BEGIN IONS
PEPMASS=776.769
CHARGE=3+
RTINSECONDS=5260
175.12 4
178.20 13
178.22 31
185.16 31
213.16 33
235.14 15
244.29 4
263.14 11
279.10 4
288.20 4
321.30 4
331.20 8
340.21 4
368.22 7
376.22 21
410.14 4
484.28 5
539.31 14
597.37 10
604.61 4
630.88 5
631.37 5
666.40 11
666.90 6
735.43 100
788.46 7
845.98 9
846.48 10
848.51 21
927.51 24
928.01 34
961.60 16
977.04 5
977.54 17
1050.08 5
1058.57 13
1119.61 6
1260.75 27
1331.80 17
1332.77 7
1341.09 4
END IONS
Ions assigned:
m/z 735.43: y6
m/z 928.01: y15(2+) isotope
m/z 213.16: b2
m/z 185.16: a2
m/z 1260.75: y10
m/z 927.51: y15(2+)
m/z 376.22: b3
m/z 848.51: y7
m/z 1331.80: y11
m/z 961.60: y8
m/z 235.14: internal YV-CO
m/z 539.31: y4
m/z 1058.57: y17(2+)
m/z 263.14: internal YV
m/z 666.40: y11(2+)
m/z 846.48: b14(2+) isotope
m/z 845.98: b14(2+)
m/z 788.46: y13(2+)
m/z 368.22: y6(2+)
m/z 630.88: y10(2+)
m/z 977.04: y16(2+)
m/z 484.28: internal LAGK[+114.0429]
m/z 279.10: internal YD
m/z 410.14: internal YDM
m/z 175.12: y1
Best hit: VLYVYDMLAGK[+114.0429]LIPVHQVR
Certainty: 99%
Molecular formula: C108H174N28O27S | Calculated mass: 2327.2824 Da | Organism: Homo sapiens | Precursor neutral mass: 2327.285 Da | Residues the ladder does not order: V1-L2, Y5-D6, M7-L8, G10-K11, H16-V18

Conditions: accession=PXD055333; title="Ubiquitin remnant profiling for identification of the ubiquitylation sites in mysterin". Sample origin: Homo sapiens. Experimental condition: strain: HEK293T; material: cells; genotype: mysterin RZ finger mutant (H4509A) overexpression; extract: K-ε-GG ubiquitin remnant peptide enrichment. The peptides come from proteins digested with trypsin. Instrument: Orbitrap Fusion Lumos, HCD.